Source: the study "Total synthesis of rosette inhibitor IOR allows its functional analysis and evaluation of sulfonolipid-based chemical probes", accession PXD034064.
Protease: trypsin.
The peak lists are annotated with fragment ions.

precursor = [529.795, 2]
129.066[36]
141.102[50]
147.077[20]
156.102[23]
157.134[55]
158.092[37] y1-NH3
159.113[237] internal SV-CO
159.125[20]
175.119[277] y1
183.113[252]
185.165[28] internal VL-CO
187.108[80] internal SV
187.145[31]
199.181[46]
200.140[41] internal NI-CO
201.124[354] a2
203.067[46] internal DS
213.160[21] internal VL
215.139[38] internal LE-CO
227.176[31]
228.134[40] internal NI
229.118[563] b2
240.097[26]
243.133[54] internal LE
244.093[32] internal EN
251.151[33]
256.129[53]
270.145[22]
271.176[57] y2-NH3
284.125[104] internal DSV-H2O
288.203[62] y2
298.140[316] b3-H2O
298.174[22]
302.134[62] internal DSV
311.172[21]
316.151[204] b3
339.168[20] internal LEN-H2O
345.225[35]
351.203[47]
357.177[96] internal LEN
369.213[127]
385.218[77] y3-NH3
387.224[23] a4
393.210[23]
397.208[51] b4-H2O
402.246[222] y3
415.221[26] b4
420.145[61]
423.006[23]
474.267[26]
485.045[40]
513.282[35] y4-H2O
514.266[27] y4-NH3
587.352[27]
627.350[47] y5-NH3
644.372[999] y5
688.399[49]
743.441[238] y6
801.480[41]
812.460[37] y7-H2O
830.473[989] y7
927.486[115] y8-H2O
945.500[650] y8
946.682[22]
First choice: IDSVLENIR
Probability correct: 99%
Alternative assignments: n/a
Modifications: none
Elemental formula: C45H79N13O16
Theoretical neutral mass: 1057.5768 Da
Matched intensity: 83%
Bonds covered: 7 of 8
Organism: Salpingoeca rosetta
Measured neutral mass: 1057.575 Da
Residues whose order the peaks leave open: L5-E6